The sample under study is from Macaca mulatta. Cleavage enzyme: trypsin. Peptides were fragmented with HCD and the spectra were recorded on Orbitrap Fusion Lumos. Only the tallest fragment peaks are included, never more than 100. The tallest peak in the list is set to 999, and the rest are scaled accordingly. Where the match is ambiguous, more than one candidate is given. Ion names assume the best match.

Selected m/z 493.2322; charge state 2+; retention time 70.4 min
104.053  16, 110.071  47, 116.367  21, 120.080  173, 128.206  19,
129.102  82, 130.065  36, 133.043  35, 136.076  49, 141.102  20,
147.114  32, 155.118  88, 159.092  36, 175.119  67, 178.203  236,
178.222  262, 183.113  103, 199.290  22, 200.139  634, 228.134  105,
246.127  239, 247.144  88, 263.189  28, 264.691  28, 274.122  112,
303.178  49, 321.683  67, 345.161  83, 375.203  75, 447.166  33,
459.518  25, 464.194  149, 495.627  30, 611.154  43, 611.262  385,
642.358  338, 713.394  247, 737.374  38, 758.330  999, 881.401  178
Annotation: y1 175.12 | y3 464.19 | y4 611.26 | y5 758.33 | b2 228.13 | b3 375.20 | y3-NH3 447.17 | a2 200.14 | immonium F 120.08 | immonium C(cam) 133.04
Putative peptide: NLFFC[Carbamidomethyl]ER
Probability correct: 0.95
Modifications: carbamidomethylation on C5
Formula: C44H64N12O12S
Theoretical neutral mass: 984.4487 Da
Precursor mass error: +1.1 ppm
Bond coverage: 4 of 6
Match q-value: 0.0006
Precursor neutral mass: 984.450 Da
Stretches of unproven order: N1-L2, C5-E6
Another precursor seems to contribute: C[Carbamidomethyl]LAPLEGAR [z=2] - b2 274.12 | y3 303.18 | b3 345.16 | y6 642.36 | y7 713.39